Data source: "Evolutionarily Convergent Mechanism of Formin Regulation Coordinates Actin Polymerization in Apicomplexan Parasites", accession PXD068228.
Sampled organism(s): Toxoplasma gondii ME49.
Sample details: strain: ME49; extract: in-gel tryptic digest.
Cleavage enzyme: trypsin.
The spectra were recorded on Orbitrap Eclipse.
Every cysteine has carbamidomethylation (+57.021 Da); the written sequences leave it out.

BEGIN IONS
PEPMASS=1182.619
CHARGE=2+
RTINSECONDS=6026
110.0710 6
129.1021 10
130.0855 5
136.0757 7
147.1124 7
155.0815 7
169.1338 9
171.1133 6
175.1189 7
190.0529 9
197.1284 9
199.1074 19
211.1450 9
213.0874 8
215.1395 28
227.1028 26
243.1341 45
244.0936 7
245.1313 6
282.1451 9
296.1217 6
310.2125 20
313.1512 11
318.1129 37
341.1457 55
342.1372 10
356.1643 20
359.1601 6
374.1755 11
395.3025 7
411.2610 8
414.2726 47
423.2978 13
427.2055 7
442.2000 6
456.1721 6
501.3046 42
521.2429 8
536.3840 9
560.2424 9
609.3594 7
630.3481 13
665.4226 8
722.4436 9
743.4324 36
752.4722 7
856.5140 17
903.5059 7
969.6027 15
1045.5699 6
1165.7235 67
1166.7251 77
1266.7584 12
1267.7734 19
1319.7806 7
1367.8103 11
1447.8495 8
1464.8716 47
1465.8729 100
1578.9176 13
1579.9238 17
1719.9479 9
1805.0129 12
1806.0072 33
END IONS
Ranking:
1) ELMADPENPTTPVLILESPGLK	very high
Modified residues: none | Formula: C105H174N24O35S | Theoretical neutral mass: 2363.2294 Da | Cleavages seen: 14 of 21 | Species: Toxoplasma gondii | Residues the ladder does not order: E1-L2, A4-D5, P6-E7, P12-V13, P19-L21
Ion assignments: 1166.7251 = y11 iso1, 1165.7235 = y11, 341.1457 = int PEN, 414.2726 = y4, 1464.8716 = y14, 243.1341 = b2, 501.3046 = y5, 318.1129 = int MAD, 743.4324 = y7, 215.1395 = a2, 227.1028 = int PE, 356.1643 = b3-H2O, 310.2125 = int PVL, 199.1074 = int PT, 856.5140 = y8, 1579.9238 = y15 iso1, 969.6027 = y9, 630.3481 = y6, 423.2978 = int PVLI, 1578.9176 = y15, 1805.0129 = y17, 313.1512 = int NPT, 374.1755 = b3, 1367.8103 = y13, 129.1021 = y1-H2O, 560.2424 = b5, 197.1284 = int PV, 169.1338 = int PV-CO, 536.3840 = int PVLIL, 1447.8495 = y14-NH3, 665.4226 = int PVLILE, 213.0874 = int DP, 411.2610 = int TPVL, 427.2055 = b4-H2O, 609.3594 = int PTTPVL, 147.1124 = y1, 155.0815 = int PG, 244.0936 = int EN, 245.1313 = int LM, 456.1721 = int DPEN, 171.1133 = int GL, 130.0855 = y1-NH3